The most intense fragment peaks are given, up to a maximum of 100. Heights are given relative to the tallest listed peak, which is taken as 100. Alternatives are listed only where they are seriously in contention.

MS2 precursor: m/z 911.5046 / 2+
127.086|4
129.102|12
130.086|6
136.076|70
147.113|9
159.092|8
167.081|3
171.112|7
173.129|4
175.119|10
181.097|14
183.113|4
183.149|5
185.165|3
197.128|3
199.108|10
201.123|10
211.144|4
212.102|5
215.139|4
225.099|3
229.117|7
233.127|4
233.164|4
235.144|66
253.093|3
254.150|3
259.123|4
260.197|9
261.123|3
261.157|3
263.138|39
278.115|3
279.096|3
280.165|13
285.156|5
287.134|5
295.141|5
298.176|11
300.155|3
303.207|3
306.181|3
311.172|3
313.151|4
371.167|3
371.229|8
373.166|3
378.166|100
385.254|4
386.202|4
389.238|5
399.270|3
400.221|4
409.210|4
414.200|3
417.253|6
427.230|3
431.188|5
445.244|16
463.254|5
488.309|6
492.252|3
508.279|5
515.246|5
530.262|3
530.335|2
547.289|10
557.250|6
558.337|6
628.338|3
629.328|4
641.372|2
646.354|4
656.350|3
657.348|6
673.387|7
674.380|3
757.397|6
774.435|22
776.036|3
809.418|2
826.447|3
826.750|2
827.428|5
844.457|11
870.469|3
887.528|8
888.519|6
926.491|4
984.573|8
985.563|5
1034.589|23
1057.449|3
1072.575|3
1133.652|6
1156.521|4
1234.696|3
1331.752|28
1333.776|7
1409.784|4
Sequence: YVDLPTVFITNAVELK
Estimated confidence: very strong
Formula: C86H136N18O25 | Bonds covered: 13 of 15 | Protein: Sulfhydryl oxidase (A0A5K4FC78) | Location: 522-537 | Species: Schistosoma mansoni | Neutral mass: 1820.995 Da
Annotation: 129.102 y1-H2O; 130.086 y1-NH3; 136.076 immonium Y; 147.113 y1; 171.112 internal-AV; 173.129 internal-TV-CO; 181.097 internal-PT-H2O; 183.113 internal-TV-H2O; 183.149 internal-LP-CO; 197.128 internal-IT-H2O; 199.108 internal-PT; 201.123 internal-TV; 211.144 internal-LP; 215.139 internal-IT; 229.117 internal-DL; 233.164 internal-FI-CO; 235.144 a2; 260.197 y2; 261.157 internal-FI; 263.138 b2; 280.165 internal-PTV-H2O; 285.156 internal-NAV; 287.134 internal-TNA; 298.176 internal-PTV; 300.155 internal-AVE; 371.229 y3-H2O; 378.166 b3; 386.202 internal-TNAV; 389.238 y3; 400.221 internal-ITNA; 414.200 internal-NAVE; 445.244 internal-PTVF; 488.309 y4; 656.350 y6-NH3; 673.387 y6; 757.397 y7-NH3; 774.435 y7; 887.528 y8; 1034.589 y9; 1133.652 y10; 1234.696 y11; 1331.752 y12

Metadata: The sample originates from Schistosoma mansoni. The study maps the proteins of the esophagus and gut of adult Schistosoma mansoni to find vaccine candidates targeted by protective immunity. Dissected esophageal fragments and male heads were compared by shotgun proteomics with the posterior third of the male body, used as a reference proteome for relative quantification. Conditions of this sample: material: male head; time: adult, 45 days after mouse infection; sex: male. Cleaved with trypsin.